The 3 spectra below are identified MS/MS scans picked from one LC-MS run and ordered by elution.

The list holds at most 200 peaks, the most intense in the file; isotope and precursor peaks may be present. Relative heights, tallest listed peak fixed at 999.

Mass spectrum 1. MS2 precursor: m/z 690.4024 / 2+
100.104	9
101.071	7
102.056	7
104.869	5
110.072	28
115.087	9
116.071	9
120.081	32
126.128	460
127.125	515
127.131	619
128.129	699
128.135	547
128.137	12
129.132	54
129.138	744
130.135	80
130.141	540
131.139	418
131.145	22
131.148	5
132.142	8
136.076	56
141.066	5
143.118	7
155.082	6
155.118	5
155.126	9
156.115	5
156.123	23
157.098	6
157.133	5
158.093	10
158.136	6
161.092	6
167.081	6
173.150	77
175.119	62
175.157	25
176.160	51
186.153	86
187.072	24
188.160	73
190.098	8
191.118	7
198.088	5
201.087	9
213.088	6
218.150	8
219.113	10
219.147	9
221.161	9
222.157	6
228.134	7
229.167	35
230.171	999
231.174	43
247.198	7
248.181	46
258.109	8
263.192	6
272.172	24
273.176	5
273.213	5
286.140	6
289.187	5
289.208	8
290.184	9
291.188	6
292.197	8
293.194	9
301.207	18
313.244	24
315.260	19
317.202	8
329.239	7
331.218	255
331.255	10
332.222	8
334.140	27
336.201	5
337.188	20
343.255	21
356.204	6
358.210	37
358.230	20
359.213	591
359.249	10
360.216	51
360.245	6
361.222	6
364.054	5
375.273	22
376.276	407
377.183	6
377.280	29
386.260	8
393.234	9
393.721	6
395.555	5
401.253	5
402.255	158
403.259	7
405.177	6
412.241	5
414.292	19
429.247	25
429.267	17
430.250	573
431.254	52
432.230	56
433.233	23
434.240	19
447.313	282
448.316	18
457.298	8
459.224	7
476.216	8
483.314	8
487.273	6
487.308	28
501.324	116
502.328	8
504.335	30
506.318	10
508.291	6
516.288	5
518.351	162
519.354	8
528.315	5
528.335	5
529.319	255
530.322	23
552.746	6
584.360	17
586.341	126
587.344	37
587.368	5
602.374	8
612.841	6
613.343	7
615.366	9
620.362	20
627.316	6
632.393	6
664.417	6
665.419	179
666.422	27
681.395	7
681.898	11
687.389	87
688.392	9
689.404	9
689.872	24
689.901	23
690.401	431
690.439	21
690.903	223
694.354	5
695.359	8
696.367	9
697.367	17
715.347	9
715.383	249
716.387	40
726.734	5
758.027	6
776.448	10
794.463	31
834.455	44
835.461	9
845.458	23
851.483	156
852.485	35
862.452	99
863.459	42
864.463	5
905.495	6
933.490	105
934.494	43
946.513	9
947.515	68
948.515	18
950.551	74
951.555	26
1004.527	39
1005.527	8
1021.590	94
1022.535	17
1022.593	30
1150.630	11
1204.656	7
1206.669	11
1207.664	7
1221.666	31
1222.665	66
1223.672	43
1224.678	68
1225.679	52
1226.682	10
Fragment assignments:
* 102.056 = immonium E
* 120.081 = immonium F
* 126.128 = reporter ion
* 127.125 = reporter ion
* 127.131 = reporter ion
* 128.129 = reporter ion
* 128.135 = reporter ion
* 128.137 = reporter ion
* 129.132 = reporter ion
* 129.138 = reporter ion
* 130.135 = reporter ion
* 130.141 = reporter ion
* 131.139 = reporter ion
* 131.145 = reporter ion
* 131.148 = reporter ion
* 132.142 = reporter ion iso1
* 157.098 = internal VG
* 187.072 = internal GE
* 191.118 = internal FA-CO
* 219.113 = internal FA
* 228.134 = internal AVG
* 230.171 = intact tag
* 231.174 = intact tag iso1
* 286.140 = internal VGE
* 331.218 = a1
* 332.222 = a1 iso1
* 334.140 = internal GEF
* 359.213 = b1
* 359.249 = y1-NH3
* 360.216 = b1 iso1
* 361.222 = b1 iso2
* 376.276 = y1
* 377.280 = y1 iso1
* 402.255 = a2
* 403.259 = a2 iso1
* 405.177 = internal GEFA
* 412.241 = b2-H2O
* 430.250 = b2
* 431.254 = b2 iso1
* 447.313 = y2
* 448.316 = y2 iso1
* 501.324 = a3
* 502.328 = a3 iso1
* 518.351 = y3
* 519.354 = y3 iso1
* 529.319 = b3
* 530.322 = b3 iso1
* 586.341 = b4
* 587.344 = b4 iso1
* 665.419 = y4
* 666.422 = y4 iso1
* 681.395 = prec-H2O++
* 687.389 = a5
* 688.392 = a5 iso1
* 690.401 = prec++
* 690.903 = prec++ iso1
* 697.367 = b5-H2O
* 715.383 = b5
* 716.387 = b5 iso1
* 776.448 = y5-H2O
* 794.463 = y5
* 834.455 = y6-NH3
* 835.461 = y6-NH3 iso1
* 851.483 = y6
* 852.485 = y6 iso1
* 862.452 = b6
* 863.459 = b6 iso1
* 864.463 = b6 iso2
* 905.495 = a7
* 933.490 = b7
* 934.494 = b7 iso1
* 950.551 = y7
* 951.555 = y7 iso1
* 1004.527 = b8
* 1005.527 = b8 iso1
* 1021.590 = y8
* 1022.593 = y8 iso1
Candidate peptides:
1. [TMT6plex]-EAVGEFAAK[TMT6plex]	99%
Modifications: a TMT 6/10/11-plex tag on the N-terminus and a TMT 6/10/11-plex tag on K9
Molecular formula: C57[13C]8H104N12[15N]2O18
Error: +2.9 ppm
Likely co-fragmented peptide: [TMT6plex]-LASTSSSLYANNQQK[TMT6plex], 3+, precursor 690.71. Ions: b2 414.292, y2 504.335, b4 602.374, y3 632.393, b5 689.404, y8 1207.664

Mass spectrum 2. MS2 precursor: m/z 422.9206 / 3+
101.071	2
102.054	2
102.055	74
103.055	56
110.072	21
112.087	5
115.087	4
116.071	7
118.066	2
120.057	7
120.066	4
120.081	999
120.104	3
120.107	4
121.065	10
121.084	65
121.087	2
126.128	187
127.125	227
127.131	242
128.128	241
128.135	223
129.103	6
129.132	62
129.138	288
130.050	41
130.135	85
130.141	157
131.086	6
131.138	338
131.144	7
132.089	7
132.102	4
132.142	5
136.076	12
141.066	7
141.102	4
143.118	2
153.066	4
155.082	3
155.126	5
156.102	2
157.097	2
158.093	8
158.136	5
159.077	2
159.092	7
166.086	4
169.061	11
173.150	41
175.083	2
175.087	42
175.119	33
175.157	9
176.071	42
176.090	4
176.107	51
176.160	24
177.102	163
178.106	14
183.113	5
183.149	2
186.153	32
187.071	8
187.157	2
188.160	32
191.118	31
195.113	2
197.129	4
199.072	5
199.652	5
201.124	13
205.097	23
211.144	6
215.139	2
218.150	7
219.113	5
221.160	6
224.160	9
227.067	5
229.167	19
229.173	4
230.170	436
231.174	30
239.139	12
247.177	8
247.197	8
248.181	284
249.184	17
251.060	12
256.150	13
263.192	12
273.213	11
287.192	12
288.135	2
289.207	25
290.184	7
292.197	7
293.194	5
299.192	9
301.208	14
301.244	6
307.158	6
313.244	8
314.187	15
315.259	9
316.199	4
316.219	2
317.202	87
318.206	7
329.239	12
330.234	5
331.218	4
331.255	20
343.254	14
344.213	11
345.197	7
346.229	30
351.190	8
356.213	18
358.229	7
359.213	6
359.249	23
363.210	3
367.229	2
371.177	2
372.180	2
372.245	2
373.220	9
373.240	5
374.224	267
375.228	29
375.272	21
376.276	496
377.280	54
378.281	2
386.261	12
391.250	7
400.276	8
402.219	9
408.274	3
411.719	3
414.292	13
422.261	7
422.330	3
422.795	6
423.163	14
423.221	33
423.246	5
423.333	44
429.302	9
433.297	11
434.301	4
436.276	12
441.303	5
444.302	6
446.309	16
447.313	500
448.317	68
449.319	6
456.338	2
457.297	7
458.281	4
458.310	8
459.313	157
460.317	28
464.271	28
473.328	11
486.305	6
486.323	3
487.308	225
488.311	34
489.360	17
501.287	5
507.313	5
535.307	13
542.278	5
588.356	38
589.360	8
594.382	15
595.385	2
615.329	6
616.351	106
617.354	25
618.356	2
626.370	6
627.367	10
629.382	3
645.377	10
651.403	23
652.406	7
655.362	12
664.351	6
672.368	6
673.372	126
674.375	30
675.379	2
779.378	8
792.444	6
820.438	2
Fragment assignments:
* 102.055 = immonium E
* 120.081 = immonium F
* 126.128 = reporter ion
* 127.125 = reporter ion
* 127.131 = reporter ion
* 128.128 = reporter ion
* 128.135 = reporter ion
* 129.132 = reporter ion
* 129.138 = reporter ion
* 130.135 = reporter ion
* 130.141 = reporter ion
* 131.138 = reporter ion
* 131.144 = reporter ion
* 159.077 = internal EG-CO
* 169.061 = internal EG-H2O
* 177.102 = internal GF-CO
* 178.106 = internal GF-CO iso1
* 187.071 = internal EG
* 191.118 = internal FA-CO
* 205.097 = internal GF
* 219.113 = internal FA
* 224.160 = y2++
* 230.170 = intact tag
* 231.174 = intact tag iso1
* 289.207 = a1
* 317.202 = b1
* 318.206 = b1 iso1
* 346.229 = a2
* 356.213 = b2-H2O
* 359.249 = y1-NH3
* 374.224 = b2
* 375.228 = b2 iso1
* 376.276 = y1
* 377.280 = y1 iso1
* 378.281 = y1 iso2
* 429.302 = y2-H2O
* 447.313 = y2
* 448.317 = y2 iso1
* 449.319 = y2 iso2
* 459.313 = a3
* 460.317 = a3 iso1
* 487.308 = b3
* 488.311 = b3 iso1
* 588.356 = a4
* 589.360 = a4 iso1
* 594.382 = y3
* 595.385 = y3 iso1
* 616.351 = b4
* 617.354 = b4 iso1
* 618.356 = b4 iso2
* 645.377 = a5
* 651.403 = y4
* 652.406 = y4 iso1
* 655.362 = b5-H2O
* 673.372 = b5
* 674.375 = b5 iso1
* 675.379 = b5 iso2
* 792.444 = a6
* 820.438 = b6
Candidate peptides:
1. [TMT6plex]-SGLEGFAK[TMT6plex]	99%
Modifications: a TMT 6/10/11-plex tag on the N-terminus and a TMT 6/10/11-plex tag on K8
Molecular formula: C52[13C]8H97N11[15N]2O16
Error: +1.1 ppm

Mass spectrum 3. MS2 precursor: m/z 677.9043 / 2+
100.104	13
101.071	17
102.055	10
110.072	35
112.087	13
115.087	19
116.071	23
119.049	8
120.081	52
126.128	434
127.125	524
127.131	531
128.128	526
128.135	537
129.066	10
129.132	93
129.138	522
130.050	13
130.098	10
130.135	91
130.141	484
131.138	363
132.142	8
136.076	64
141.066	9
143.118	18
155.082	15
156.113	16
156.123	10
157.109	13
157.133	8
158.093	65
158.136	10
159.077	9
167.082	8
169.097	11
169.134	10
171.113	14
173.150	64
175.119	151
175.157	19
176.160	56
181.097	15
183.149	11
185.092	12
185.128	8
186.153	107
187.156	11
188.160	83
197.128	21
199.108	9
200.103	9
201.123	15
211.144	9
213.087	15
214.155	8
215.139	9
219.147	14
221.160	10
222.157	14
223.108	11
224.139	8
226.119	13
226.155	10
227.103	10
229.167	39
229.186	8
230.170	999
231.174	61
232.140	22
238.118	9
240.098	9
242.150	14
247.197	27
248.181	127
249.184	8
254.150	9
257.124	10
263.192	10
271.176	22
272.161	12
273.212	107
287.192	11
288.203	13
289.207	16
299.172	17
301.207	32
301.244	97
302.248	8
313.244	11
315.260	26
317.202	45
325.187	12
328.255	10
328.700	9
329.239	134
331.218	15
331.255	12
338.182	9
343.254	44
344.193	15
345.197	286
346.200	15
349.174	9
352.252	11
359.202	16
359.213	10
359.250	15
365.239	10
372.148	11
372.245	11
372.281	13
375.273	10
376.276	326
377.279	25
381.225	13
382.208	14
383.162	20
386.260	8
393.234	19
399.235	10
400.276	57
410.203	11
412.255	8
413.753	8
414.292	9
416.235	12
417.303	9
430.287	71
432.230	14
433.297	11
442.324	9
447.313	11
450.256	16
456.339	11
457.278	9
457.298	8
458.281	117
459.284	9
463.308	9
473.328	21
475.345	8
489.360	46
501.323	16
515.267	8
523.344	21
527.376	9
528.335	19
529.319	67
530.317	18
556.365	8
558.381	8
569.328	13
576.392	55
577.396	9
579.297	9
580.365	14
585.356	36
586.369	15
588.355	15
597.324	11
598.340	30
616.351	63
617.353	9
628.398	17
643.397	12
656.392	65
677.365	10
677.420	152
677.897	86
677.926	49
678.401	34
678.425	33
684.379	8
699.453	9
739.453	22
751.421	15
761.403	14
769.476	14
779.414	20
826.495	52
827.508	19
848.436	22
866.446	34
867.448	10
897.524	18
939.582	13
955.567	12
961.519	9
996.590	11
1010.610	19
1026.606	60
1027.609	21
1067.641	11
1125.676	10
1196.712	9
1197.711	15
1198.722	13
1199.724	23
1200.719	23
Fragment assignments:
* 126.128 = reporter ion
* 127.125 = reporter ion
* 127.131 = reporter ion
* 128.128 = reporter ion
* 128.135 = reporter ion
* 129.132 = reporter ion
* 129.138 = reporter ion
* 130.135 = reporter ion
* 130.141 = reporter ion
* 131.138 = reporter ion
* 132.142 = reporter ion iso1
* 136.076 = immonium Y
* 230.170 = intact tag
* 231.174 = intact tag iso1
* 254.150 = internal LAS-H2O
* 272.161 = internal LAS
* 317.202 = a1
* 345.197 = b1
* 346.200 = b1 iso1
* 359.250 = y1-NH3
* 376.276 = y1
* 377.279 = y1 iso1
* 430.287 = a2
* 458.281 = b2
* 459.284 = b2 iso1
* 489.360 = y2
* 501.323 = a3
* 529.319 = b3
* 558.381 = y3-H2O
* 576.392 = y3
* 577.396 = y3 iso1
* 588.355 = a4
* 598.340 = b4-H2O
* 616.351 = b4
* 617.353 = b4 iso1
* 739.453 = y4
* 751.421 = a5
* 761.403 = b5-H2O
* 779.414 = b5
* 826.495 = y5
* 848.436 = b6-H2O
* 866.446 = b6
* 867.448 = b6 iso1
* 897.524 = y6
* 961.519 = b7-H2O
* 1010.610 = y7
Candidate peptides:
1. [TMT6plex]-DLASYSIK[TMT6plex]	99%
Modifications: a TMT 6/10/11-plex tag on the N-terminus and a TMT 6/10/11-plex tag on K8
Molecular formula: C56[13C]8H105N11[15N]2O18
Error: +2.3 ppm

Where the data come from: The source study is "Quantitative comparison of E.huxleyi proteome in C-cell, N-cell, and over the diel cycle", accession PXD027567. The sample was sourced from Emiliania huxleyi. The protease here was trypsin. Spectra were acquired by HCD fragmentation; the instrument was Q Exactive HF.